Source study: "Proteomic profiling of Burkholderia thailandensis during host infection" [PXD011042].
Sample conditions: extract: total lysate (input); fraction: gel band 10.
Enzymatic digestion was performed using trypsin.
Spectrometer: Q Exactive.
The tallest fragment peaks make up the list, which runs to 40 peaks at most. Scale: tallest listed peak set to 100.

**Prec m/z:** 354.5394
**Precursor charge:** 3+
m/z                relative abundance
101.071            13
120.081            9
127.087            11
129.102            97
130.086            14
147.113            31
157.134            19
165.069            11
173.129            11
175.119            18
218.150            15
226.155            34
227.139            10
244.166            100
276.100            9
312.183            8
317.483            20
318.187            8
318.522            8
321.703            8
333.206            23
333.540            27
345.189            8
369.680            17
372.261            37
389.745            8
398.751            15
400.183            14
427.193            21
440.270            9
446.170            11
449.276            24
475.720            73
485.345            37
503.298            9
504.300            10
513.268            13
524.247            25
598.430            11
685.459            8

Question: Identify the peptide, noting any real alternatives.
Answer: M[Oxidation]QTSLLKPK (very strong, 99%)

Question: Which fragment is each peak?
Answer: y(1) 147.113 | y(2) 244.166 | y(3) 372.261 | y(4) 485.345 | y(5) 598.430 | y(6) 685.459 | b(2) 276.100 | y(1)-H2O 129.102 | y(1)-NH3 130.086 | y(2)-H2O 226.155 | y(2)-NH3 227.139 | y(8)-NH3^2 449.276 | b(4)-CH4SO 400.183 | b(4)-H2O 446.170 | b(5)-CH4SO 513.268 | precursor-CH4SO^3 333.206 | imm. Q 101.071 | precursor-CH4SO^3 isotope 333.540

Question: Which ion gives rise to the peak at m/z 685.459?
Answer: For m/z 685.459, the assignment is y(6): the last 6 residues (SLLKPK), charge 1+.

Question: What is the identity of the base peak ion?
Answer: That's y(2) at m/z 244.166, in other words the last 2 residues (PK), charge 1+.